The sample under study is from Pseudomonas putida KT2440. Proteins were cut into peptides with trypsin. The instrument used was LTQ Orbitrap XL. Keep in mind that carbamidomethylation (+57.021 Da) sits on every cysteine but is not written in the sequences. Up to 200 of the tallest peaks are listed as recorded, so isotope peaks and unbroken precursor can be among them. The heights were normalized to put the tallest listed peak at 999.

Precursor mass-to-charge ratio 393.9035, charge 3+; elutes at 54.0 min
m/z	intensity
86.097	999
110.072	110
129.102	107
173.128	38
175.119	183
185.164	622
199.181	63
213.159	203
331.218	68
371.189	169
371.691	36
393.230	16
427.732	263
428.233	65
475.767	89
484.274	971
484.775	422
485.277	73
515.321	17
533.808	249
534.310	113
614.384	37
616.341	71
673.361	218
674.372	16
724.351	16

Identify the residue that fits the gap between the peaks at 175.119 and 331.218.
The gap equals 156.099 and corresponds to arginine (R), which has a residue mass of 156.101.

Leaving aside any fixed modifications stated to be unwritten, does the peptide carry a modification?
No, there is none to report.

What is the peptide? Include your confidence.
{"LVLIGHSERR": "99%"}

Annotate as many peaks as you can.
immonium L/I 86.097 | immonium H 110.072 | y1+ 175.119 | a2+ 185.164 | b2+ 213.159 | y2+ 331.218 | y6++ 371.189 | y6++ iso1 371.691 | y7++ 427.732 | y7++ iso1 428.233 | y8++ 484.274 | y8++ iso1 484.775 | y8++ iso2 485.277 | y9++ 533.808 | y9++ iso1 534.310 | y6-NH3+ 724.351

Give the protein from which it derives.
Triosephosphate isomerase (tpiA, Q88DV4), residues 90 to 99.